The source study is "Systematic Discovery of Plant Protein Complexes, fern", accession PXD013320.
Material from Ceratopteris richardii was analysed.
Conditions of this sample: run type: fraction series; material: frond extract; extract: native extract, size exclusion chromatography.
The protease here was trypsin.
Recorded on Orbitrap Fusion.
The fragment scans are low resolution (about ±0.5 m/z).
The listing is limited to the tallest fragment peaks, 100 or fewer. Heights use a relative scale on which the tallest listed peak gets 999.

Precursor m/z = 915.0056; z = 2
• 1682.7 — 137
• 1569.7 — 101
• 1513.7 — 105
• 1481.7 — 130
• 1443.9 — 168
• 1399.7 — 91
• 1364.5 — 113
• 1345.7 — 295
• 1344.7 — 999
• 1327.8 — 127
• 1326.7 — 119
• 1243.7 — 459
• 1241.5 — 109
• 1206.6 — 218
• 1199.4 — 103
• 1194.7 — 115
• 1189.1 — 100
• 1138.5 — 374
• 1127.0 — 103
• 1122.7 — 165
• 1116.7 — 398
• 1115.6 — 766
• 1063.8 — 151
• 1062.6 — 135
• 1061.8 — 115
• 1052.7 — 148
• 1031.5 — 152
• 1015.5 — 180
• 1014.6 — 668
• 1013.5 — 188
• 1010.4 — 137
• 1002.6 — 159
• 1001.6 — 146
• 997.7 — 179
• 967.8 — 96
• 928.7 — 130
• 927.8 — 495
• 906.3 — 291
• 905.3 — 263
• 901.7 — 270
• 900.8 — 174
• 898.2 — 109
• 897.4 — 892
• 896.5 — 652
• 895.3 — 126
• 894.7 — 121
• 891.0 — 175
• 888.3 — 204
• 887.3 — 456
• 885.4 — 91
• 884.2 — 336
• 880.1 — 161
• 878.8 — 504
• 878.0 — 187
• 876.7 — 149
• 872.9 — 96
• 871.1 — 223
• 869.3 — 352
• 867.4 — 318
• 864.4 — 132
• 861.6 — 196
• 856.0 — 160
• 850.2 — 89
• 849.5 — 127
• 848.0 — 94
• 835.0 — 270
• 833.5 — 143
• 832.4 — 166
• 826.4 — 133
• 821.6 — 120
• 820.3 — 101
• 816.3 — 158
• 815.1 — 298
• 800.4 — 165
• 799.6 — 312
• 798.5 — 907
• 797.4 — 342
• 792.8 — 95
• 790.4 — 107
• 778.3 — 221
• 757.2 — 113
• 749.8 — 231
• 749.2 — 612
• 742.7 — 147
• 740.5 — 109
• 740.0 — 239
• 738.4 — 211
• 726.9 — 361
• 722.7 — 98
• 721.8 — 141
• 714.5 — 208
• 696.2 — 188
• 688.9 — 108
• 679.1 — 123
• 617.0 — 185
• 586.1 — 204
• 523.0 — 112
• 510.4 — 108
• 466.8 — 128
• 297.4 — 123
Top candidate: SINAVTQTSEPATVVALK (0.99)
Mods: none | Calculated mass: 1827.9942 Da | Bond coverage: 9 of 17 | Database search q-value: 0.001 | Source protein: Cytochrome b-c1 complex subunit Rieske, mitochondrial (KP509_27G015400, A0A8T2RFN4) | Precursor neutral mass: 1827.997 Da | Residues the ladder does not order: S1-I2, N3-A4, S9-E10, P11-V14, V15-A16, L17-K18
Fragment matches: b7 at 714.5, b8-H2O at 797.4, y8 at 798.5, y8 isotope at 799.6, y16²⁺ at 815.1, b9-NH3 at 885.4, precursor-H2O²⁺ at 906.3, b10-H2O at 1013.5, y10 at 1014.6, y10 isotope at 1015.5, b10 at 1031.5, y11 at 1115.6, y11 isotope at 1116.7, y12 at 1243.7, y13-H2O at 1326.7, y13 at 1344.7, y13 isotope at 1345.7, b14 at 1399.7, y14 at 1443.9, b15-NH3 at 1481.7, b16 at 1569.7